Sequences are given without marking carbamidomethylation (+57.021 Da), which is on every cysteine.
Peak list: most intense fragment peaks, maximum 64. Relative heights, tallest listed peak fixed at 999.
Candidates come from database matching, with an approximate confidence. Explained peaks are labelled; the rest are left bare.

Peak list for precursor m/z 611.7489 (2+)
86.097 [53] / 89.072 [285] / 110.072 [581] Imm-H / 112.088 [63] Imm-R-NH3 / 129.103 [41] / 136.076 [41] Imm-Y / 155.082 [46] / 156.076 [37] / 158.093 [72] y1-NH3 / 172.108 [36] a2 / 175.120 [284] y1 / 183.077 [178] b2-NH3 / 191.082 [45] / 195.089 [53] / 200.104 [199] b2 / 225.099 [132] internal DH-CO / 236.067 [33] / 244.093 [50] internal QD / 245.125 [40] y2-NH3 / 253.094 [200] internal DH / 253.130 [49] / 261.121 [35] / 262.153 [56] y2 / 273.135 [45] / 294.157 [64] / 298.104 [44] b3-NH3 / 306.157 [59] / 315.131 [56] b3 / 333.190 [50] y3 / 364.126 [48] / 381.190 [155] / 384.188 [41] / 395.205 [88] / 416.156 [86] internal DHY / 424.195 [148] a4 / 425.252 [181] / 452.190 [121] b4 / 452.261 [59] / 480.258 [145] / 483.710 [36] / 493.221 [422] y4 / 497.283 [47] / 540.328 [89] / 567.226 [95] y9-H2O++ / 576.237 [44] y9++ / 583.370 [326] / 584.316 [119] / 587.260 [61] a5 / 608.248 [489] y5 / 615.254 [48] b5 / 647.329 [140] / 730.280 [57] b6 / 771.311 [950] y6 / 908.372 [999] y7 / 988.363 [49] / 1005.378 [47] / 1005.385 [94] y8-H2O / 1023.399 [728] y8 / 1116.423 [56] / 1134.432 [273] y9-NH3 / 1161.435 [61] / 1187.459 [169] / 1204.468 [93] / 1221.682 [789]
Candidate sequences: {"AQDHYDCASR": "high, 99%"}
Mods: only the fixed ones; Formula: C48H71N17O19S; Theoretical neutral mass: 1221.4833 Da; Intensity explained: 65%; Bond coverage: 9 of 9; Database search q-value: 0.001; Protein match: ATP synthase subunit beta (atpD, A0ABY3YZ45); Position in protein: 368-377; Organism: Streptomyces rimosus; Peptide ends: one end was not made by the enzyme; Residues whose order the peaks leave open: none

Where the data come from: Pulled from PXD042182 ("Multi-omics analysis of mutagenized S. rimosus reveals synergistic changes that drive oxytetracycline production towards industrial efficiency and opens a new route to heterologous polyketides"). Sample: Streptomyces rimosus subsp. rimosus. Sample conditions: material: cells. The protease here was trypsin. Acquisition instrument: Q Exactive HF. Fragment m/z values are singly charged equivalents where a charge could be assigned, and as recorded otherwise.